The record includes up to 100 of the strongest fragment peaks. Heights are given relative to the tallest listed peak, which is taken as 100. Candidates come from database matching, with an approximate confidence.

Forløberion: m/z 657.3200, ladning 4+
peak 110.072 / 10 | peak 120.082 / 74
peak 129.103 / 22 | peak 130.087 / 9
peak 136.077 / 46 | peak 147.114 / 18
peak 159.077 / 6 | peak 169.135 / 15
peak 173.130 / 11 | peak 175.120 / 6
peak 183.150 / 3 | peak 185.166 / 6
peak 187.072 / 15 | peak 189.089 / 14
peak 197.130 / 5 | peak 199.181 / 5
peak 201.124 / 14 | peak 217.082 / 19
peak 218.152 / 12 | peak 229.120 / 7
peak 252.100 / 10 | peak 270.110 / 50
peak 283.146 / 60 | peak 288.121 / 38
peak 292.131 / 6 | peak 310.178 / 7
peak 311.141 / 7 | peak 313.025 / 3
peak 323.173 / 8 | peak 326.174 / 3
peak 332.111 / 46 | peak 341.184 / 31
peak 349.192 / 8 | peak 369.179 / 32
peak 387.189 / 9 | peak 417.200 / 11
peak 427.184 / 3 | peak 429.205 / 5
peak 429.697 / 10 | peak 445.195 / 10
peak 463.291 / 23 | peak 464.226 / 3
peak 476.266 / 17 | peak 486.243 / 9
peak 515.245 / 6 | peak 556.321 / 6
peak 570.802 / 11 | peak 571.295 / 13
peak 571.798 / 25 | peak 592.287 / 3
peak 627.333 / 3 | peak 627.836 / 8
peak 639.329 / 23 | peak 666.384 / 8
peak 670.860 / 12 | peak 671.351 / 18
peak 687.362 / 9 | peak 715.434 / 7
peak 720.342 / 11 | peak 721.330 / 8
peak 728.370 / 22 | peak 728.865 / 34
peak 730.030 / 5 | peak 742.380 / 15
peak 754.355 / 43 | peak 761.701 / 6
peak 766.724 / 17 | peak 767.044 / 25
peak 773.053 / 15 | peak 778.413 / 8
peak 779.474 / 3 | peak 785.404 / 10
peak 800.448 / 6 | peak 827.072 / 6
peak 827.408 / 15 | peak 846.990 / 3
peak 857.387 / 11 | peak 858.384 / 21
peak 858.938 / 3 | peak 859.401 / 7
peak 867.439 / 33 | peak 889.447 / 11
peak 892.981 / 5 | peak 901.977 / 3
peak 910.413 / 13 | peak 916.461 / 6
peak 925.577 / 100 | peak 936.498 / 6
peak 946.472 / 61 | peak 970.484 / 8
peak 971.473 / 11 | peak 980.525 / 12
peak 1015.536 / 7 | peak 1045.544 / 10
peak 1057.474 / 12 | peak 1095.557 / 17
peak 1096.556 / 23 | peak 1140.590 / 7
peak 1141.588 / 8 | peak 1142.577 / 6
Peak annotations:
- 110.07: H immonium
- 120.08: F immonium
- 129.10: y1-H2O
- 130.09: y1-NH3
- 136.08: Y immonium
- 147.11: y1
- 201.12: y2-NH3
- 218.15: y2
- 283.15: a2
- 311.14: b2
- 349.19: y3
- 429.70: y7++
- 464.23: y4
- 486.24: y8++
- 571.30: y10++
- 592.29: y5
- 627.84: y11++
- 671.35: y12++
- 720.34: y13-NH3++
- 721.33: y6
- 728.87: y13++
- 730.03: y19+++
- 785.40: y14++
- 827.07: y21+++
- 827.41: b21+++
- 858.38: y7
- 858.94: y15++
- 910.41: b7
- 916.46: y16++
- 971.47: y8
- 1057.47: b8
- 1141.59: y10
Best hit: FYQNNKDFIDSLGLLHEQN(+0.98)MAK (prob. 75%) or FYQNNKDFIDSLGLLHEQ(+0.98)NMAK (prob. 15%)
Same sequence; the site is what is uncertain.
Protein match: Eukaryotic translation initiation factor 3 subunit M (EIF3M, Q7L2H7); Location: 255-276; Protein's organism: Homo sapiens

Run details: The material is from Homo sapiens. For digestion, trypsin was used. Fragmentation technique: HCD.